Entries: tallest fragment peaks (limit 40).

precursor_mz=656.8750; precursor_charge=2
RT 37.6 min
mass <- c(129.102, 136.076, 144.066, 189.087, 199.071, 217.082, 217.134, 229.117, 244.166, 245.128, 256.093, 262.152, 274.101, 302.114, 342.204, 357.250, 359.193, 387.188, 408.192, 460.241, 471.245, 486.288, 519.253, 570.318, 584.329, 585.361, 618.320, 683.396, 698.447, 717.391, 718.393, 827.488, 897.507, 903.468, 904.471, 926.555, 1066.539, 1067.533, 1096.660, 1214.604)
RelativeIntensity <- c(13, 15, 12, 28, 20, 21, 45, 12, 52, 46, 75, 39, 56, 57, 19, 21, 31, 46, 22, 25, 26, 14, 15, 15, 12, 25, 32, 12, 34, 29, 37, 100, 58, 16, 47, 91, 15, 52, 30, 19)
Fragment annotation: 129.10 (y1-H2O), 189.09 (a2), 199.07 (b2-H2O), 217.08 (b2), 229.12 (int VE), 244.17 (y2), 256.09 (b3-H2O), 274.10 (b3), 342.20 (int LVE), 357.25 (y3), 359.19 (a4), 387.19 (b4), 471.25 (int EIVE), 486.29 (y4), 585.36 (y5), 698.45 (y6), 827.49 (y7), 926.56 (y8), 1096.66 (y10)
Candidates, best first:
* DTGLVEIVELPK	very strong
Chemical formula: C59H101N13O20
Theoretical neutral mass: 1311.7286 Da
Mass error: +5.2 ppm
Share of listed intensity explained: 53%
Protein: CTP synthase (pyrG, F0RH17)
Position in protein: 490-501
Taxon: Cellulophaga lytica
Measured neutral mass: 1311.735 Da

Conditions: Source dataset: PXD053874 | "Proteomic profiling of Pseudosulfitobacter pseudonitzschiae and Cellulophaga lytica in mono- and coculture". Species listed for the study: Cellulophaga lytica and Pseudosulfitobacter pseudonitzschiae. Sample conditions: material: cells from agar colonies; medium: RMAR agar (1.2% agar). The proteins had been digested by trypsin. Fragmentation: HCD; instrument: Orbitrap Exploris 480.